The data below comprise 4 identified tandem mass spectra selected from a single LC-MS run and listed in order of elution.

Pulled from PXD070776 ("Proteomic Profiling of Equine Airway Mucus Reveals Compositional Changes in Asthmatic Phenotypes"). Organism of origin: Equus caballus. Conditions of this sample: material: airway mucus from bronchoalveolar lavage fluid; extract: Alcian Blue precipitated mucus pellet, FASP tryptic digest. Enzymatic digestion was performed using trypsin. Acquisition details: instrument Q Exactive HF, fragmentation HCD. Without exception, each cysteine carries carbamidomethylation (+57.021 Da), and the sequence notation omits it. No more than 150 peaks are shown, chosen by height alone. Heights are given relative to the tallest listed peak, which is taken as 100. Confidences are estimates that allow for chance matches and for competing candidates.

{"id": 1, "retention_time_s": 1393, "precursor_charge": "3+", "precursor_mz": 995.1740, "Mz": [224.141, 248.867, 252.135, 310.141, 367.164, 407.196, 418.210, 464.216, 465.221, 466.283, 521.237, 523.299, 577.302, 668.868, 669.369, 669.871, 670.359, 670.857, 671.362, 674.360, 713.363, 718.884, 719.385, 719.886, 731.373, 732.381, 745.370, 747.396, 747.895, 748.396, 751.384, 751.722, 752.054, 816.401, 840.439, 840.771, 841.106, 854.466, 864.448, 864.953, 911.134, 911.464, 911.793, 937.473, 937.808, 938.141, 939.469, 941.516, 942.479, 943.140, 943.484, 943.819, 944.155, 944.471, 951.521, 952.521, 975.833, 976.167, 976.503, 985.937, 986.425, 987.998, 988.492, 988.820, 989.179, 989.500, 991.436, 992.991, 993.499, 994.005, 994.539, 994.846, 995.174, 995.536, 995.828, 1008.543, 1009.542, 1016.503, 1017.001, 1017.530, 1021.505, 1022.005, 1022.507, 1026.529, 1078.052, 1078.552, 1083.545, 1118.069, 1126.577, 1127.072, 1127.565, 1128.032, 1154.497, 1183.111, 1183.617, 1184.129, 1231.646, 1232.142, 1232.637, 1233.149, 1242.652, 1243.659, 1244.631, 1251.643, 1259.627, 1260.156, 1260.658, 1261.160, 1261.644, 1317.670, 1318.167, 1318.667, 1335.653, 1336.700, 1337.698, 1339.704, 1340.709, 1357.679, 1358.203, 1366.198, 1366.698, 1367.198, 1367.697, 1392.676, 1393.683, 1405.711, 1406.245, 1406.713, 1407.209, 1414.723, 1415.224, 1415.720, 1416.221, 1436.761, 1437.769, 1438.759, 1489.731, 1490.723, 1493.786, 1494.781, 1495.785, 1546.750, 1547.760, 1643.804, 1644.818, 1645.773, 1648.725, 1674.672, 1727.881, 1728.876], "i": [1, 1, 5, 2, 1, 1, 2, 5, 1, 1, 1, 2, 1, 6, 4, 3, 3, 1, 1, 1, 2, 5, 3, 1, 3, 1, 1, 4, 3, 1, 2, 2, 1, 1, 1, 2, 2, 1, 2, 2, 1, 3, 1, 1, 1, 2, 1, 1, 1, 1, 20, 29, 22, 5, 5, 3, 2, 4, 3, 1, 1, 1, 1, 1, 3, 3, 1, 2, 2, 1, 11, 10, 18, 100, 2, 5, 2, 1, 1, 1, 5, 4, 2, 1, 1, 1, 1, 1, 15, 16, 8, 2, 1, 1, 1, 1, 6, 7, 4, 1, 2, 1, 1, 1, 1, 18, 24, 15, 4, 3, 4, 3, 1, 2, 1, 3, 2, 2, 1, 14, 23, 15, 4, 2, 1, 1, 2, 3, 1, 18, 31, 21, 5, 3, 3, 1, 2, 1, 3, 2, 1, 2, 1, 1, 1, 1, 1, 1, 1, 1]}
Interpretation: GPPPDGPLPLGPCPHGPPPHGPPPHGPPPR picked at isotope +1 [confident]
Modifications: only the fixed ones
Chemical formula: C137H200N40O34S
Intensity explained: 74%
Protein: Histidine-rich glycoprotein (hrg, A0A915VF08)
Protein's organism: Equus caballus
Peak annotations: 224.14 (a3); 252.14 (b3); 310.14 (internal PPD); 367.16 (internal PPDG); 407.20 (internal PPPD); 464.22 (b5); 465.22 (b5 M+1); 466.28 (y4); 521.24 (b6); 523.30 (y5); 577.30 (internal PPDGPL); 670.36 (y13^2); 670.86 (y13^2 M+1); 671.36 (y13^2 M+2); 713.36 (b8-18); 718.88 (y14^2); 719.39 (y14^2 M+1); 719.89 (y14^2 M+2); 731.37 (b8); 732.38 (b8 M+1); 745.37 (b15^2); 747.40 (y15^2); 747.90 (y15^2 M+1); 748.40 (y15^2 M+2); 854.47 (y8); 864.45 (y17^2); 864.95 (y17^2 M+1); 911.13 (y27^3); 911.46 (y27^3 M+1); 911.79 (y27^3 M+2); 941.52 (b10); 943.48 (y28^3); 943.82 (y28^3 M+1); 944.16 (y28^3 M+2); 944.47 (y18^2); 951.52 (y9); 952.52 (y9 M+1); 975.83 (y29^3); 976.17 (y29^3 M+1); 976.50 (y29^3 M+2); 988.00 (b20^2); 988.49 (b20^2 M+1); 989.18 (precursor-17^3); 992.99 (y19^2); 993.50 (y19^2 M+1); 994.01 (y19^2 M+2); 994.85 (precursor^3); 995.17 (precursor^3 M+1); 1008.54 (y10); 1009.54 (y10 M+1); 1016.50 (b21^2); 1017.00 (b21^2 M+1); 1021.51 (y20^2); 1022.01 (y20^2 M+1); 1022.51 (y20^2 M+2); 1078.05 (y21^2); 1078.55 (y21^2 M+1); 1118.07 (y22-17^2); 1126.58 (y22^2); 1127.07 (y22^2 M+1); 1127.57 (y22^2 M+2); 1183.11 (y23^2); 1183.62 (y23^2 M+1); 1231.65 (y24^2); 1232.14 (y24^2 M+1); 1232.64 (y24^2 M+2); 1233.15 (y24^2 M+3); 1242.65 (y12); 1243.66 (y12 M+1); 1251.64 (y25-17^2); 1260.16 (y25^2); 1260.66 (y25^2 M+1); 1261.16 (y25^2 M+2); 1317.67 (y26^2); 1318.17 (y26^2 M+1); 1318.67 (y26^2 M+2); 1339.70 (y13); 1340.71 (y13 M+1); 1357.68 (y27-17^2); 1366.20 (y27^2); 1366.70 (y27^2 M+1); 1367.20 (y27^2 M+2); 1367.70 (y27^2 M+3); 1405.71 (y28-18^2); 1414.72 (y28^2); 1415.22 (y28^2 M+1); 1415.72 (y28^2 M+2); 1416.22 (y28^2 M+3); 1436.76 (y14); 1437.77 (y14 M+1); 1489.73 (b15); 1490.72 (b15 M+1); 1493.79 (y15); 1494.78 (y15 M+1); 1495.79 (y15 M+2); 1546.75 (b16); 1547.76 (b16 M+1); 1643.80 (b17); 1644.82 (b17 M+1); 1727.88 (y17); 1728.88 (y17 M+1)

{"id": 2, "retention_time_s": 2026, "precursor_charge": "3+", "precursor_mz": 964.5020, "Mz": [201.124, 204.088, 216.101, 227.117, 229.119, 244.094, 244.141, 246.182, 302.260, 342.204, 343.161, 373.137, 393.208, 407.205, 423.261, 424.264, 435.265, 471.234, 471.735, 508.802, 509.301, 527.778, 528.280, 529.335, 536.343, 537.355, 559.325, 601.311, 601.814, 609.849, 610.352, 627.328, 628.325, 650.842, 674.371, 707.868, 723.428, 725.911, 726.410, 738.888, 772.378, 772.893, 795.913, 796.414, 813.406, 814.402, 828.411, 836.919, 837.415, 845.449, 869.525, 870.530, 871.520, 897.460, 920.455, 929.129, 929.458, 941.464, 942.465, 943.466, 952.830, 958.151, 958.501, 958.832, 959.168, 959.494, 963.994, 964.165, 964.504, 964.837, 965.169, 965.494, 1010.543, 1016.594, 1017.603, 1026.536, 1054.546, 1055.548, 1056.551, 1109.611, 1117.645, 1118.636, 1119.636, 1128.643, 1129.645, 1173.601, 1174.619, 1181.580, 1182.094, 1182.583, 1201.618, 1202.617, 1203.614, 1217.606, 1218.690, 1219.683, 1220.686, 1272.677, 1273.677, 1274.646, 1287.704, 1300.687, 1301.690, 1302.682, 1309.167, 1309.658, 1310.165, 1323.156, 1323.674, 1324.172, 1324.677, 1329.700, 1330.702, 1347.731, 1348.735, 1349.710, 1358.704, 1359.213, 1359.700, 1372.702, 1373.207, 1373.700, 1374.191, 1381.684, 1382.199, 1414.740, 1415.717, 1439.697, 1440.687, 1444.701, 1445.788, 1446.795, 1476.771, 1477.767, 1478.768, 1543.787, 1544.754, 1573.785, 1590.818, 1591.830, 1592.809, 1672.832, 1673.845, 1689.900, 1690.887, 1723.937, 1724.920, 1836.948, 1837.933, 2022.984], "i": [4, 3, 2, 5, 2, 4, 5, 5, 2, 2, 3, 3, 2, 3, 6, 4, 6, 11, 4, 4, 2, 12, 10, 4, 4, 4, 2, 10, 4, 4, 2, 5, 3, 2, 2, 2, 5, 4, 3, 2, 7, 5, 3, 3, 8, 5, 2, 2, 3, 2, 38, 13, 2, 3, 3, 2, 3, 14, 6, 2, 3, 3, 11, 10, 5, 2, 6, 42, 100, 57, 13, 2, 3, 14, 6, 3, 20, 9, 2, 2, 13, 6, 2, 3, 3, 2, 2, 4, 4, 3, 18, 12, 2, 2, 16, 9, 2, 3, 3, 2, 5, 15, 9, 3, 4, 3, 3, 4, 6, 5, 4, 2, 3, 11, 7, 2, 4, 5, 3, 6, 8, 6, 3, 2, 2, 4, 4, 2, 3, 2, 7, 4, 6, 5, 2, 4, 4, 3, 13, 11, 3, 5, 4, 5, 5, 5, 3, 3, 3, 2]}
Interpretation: SRPSQAWQLFVNEETTFPSRPSVVK picked at isotope +1 [confident]
Modifications: none
Chemical formula: C130H200N36O39
Intensity explained: 75%
Protein: Polymeric immunoglobulin receptor (PIGR, A0A9L0T780)
Protein's organism: Equus caballus
Peak annotations: 216.10 (internal SQ); 227.12 (b2-17); 244.09 (internal NE); 244.14 (b2); 246.18 (y2); 343.16 (internal VNE); 373.14 (internal NEE); 407.21 (b7^2); 435.27 (y8^2); 471.23 (b8^2); 471.74 (b8^2 M+1); 508.80 (y9^2); 509.30 (y9^2 M+1); 527.78 (b9^2); 528.28 (b9^2 M+1); 529.34 (y5); 559.33 (y10^2); 601.31 (b10^2); 601.81 (b10^2 M+1); 609.85 (y11^2); 610.35 (y11^2 M+1); 627.33 (b6); 650.84 (b11^2); 674.37 (y12^2); 707.87 (b12^2); 738.89 (y13^2); 795.91 (y14^2); 796.41 (y14^2 M+1); 813.41 (b7); 836.92 (b14^2); 837.42 (b14^2 M+1); 845.45 (y15^2); 869.53 (y8); 870.53 (y8 M+1); 941.46 (b8); 942.47 (b8 M+1); 943.47 (b8 M+2); 958.50 (precursor-17^3); 958.83 (precursor-17^3 M+1); 959.17 (precursor-17^3 M+2); 959.49 (precursor-17^3 M+3); 964.17 (precursor^3); 964.50 (precursor^3 M+1); 964.84 (precursor^3 M+2); 965.17 (precursor^3 M+3); 1016.59 (y9); 1017.60 (y9 M+1); 1054.55 (b9); 1055.55 (b9 M+1); 1056.55 (b9 M+2); 1117.65 (y10); 1181.58 (b20^2); 1201.62 (b10); 1202.62 (b10 M+1); 1203.61 (b10 M+2); 1218.69 (y11); 1219.68 (y11 M+1); 1220.69 (y11 M+2); 1300.69 (b11); 1301.69 (b11 M+1); 1323.16 (b23^2); 1330.70 (y12-17); 1347.73 (y12); 1348.74 (y12 M+1); 1372.70 (b24^2); 1373.21 (b24^2 M+1); 1373.70 (b24^2 M+2); 1374.19 (b24^2 M+3); 1414.74 (b12); 1476.77 (y13); 1477.77 (y13 M+1); 1478.77 (y13 M+2); 1543.79 (b13); 1573.79 (y14-17); 1590.82 (y14); 1591.83 (y14 M+1); 1672.83 (b14); 1673.85 (b14 M+1); 1689.90 (y15); 1836.95 (y16)

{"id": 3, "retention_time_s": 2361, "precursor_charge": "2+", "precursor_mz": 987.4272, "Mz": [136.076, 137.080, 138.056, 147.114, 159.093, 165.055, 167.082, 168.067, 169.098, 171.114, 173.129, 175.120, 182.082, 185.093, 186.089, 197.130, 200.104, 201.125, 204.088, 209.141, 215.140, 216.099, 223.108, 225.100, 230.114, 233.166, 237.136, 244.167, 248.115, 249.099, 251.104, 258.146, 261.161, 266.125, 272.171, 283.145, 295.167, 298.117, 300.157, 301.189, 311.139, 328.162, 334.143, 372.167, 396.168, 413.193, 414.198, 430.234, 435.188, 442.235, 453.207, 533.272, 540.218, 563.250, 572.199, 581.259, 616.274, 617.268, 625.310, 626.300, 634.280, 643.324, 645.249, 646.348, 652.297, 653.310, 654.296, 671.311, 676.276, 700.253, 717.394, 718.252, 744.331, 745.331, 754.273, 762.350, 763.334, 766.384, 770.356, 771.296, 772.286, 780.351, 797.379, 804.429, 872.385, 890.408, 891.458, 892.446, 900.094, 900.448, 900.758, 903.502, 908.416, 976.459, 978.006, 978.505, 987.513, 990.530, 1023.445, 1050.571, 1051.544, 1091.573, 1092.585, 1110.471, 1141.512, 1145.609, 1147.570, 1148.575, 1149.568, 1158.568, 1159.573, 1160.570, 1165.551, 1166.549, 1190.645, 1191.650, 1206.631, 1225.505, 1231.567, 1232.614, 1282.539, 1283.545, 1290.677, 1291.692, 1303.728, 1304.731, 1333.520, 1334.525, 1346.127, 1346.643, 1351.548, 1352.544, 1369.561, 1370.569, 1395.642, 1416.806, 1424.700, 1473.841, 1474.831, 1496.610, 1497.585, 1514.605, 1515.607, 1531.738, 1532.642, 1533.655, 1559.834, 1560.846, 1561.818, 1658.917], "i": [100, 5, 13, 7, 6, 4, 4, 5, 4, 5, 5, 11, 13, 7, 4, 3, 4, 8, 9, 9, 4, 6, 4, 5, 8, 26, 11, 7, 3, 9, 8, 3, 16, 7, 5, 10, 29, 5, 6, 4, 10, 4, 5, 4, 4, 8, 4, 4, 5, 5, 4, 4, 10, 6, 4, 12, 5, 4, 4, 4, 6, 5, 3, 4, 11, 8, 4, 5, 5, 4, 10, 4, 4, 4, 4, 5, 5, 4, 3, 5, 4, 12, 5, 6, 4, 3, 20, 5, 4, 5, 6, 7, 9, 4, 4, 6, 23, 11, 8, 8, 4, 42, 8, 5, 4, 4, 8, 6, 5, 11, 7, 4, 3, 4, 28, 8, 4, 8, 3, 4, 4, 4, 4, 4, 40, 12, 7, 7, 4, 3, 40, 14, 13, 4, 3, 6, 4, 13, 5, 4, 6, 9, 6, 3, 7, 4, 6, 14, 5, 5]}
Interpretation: YSTTQAQQDSDGSYFLY [confident]
Modifications: none
Chemical formula: C87H120N20O33
Intensity explained: 30%
Peak annotations: 136.08 (Y immonium); 137.08 (Y immonium M+1); 182.08 (y1); 223.11 (a2); 251.10 (b2); 295.17 (y2); 328.16 (internal QAQ); 334.14 (b3-18); 435.19 (b4-18); 442.24 (y3); 563.25 (b5-18); 581.26 (b5); 634.28 (b6-18); 652.30 (b6); 762.35 (b7-18); 763.33 (b7-17); 780.35 (b7); 890.41 (b8-18); 908.42 (b8); 1023.45 (b9); 1110.47 (b10); 1225.51 (b11); 1282.54 (b12); 1283.55 (b12 M+1); 1351.55 (b13-18); 1352.54 (b13-18 M+1); 1369.56 (b13); 1370.57 (b13 M+1); 1514.61 (b14-18); 1515.61 (b14-18 M+1)

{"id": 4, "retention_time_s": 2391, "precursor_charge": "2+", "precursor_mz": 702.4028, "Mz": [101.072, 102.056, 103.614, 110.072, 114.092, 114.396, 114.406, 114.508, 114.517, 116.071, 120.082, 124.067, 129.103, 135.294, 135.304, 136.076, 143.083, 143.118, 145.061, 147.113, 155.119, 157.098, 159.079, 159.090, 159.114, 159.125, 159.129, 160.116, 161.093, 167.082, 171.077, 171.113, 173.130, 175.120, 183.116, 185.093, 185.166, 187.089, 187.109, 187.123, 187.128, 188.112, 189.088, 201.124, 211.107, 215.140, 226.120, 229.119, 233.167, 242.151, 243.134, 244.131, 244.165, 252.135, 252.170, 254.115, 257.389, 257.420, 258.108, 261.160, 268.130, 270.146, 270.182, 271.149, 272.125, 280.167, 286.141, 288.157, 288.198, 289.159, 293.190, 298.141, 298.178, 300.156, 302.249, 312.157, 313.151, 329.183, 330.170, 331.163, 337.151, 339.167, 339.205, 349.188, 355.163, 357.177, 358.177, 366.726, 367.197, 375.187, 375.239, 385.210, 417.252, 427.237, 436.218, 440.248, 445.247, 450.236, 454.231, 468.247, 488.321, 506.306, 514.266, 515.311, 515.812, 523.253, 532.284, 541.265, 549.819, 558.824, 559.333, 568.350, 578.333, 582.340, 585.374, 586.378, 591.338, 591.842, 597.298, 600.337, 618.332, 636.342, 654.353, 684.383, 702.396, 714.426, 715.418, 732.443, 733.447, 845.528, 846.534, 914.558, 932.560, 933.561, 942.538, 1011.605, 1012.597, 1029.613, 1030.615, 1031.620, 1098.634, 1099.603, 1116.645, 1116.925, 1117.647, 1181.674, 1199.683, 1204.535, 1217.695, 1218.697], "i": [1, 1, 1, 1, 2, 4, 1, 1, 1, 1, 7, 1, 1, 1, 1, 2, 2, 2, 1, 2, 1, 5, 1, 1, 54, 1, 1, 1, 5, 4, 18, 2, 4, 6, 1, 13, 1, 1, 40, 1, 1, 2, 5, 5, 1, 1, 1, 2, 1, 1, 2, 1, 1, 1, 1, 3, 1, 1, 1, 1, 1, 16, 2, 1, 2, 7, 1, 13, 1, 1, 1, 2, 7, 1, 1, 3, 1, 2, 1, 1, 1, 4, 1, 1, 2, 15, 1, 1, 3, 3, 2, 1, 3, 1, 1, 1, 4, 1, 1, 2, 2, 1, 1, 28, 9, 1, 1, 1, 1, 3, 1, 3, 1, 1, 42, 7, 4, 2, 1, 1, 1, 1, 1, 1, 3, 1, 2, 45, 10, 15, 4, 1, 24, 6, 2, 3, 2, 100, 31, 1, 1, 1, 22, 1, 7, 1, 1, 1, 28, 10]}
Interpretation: SVTSPSIFPLSLR [confident]
Modifications: none
Chemical formula: C64H106N16O19
Intensity explained: 86%
Peak annotations: 120.08 (F immonium); 157.10 (internal SP-28); 159.11 (a2); 160.12 (a2 M+1); 161.09 (internal TS-28); 167.08 (internal SP-18); 171.08 (internal TS-18); 173.13 (internal VT-28); 175.12 (y1); 185.09 (internal SP); 187.11 (b2); 188.11 (b2 M+1); 189.09 (internal TS); 201.12 (internal VT); 233.17 (internal IF-28); 254.12 (internal SPS-18); 261.16 (internal IF); 268.13 (internal TSP-18); 270.15 (b3-18); 271.15 (b3-18 M+1); 272.13 (internal SPS); 280.17 (internal PSI-18); 286.14 (internal TSP); 288.16 (b3); 289.16 (b3 M+1); 298.18 (internal PSI); 357.18 (b4-18); 358.18 (b4-18 M+1); 366.73 (y6^2); 375.19 (b4); 375.24 (y3); 385.21 (internal VTSP); 445.25 (internal PSIF); 454.23 (b5-18); 488.32 (y4); 506.31 (y9-18^2); 515.31 (y9^2); 515.81 (y9^2 M+1); 541.27 (b6-18); 549.82 (y10-18^2); 558.82 (y10^2); 568.35 (y5-17); 585.37 (y5); 586.38 (y5 M+1); 654.35 (b7-18); 702.40 (precursor^2); 714.43 (y6-18); 715.42 (y6-17); 732.44 (y6); 733.45 (y6 M+1); 845.53 (y7); 846.53 (y7 M+1); 914.56 (y8-18); 932.56 (y8); 933.56 (y8 M+1); 1011.61 (y9-18); 1029.61 (y9); 1030.62 (y9 M+1); 1031.62 (y9 M+2); 1098.63 (y10-18); 1116.65 (y10); 1117.65 (y10 M+1); 1199.68 (y11-18); 1217.70 (y11); 1218.70 (y11 M+1)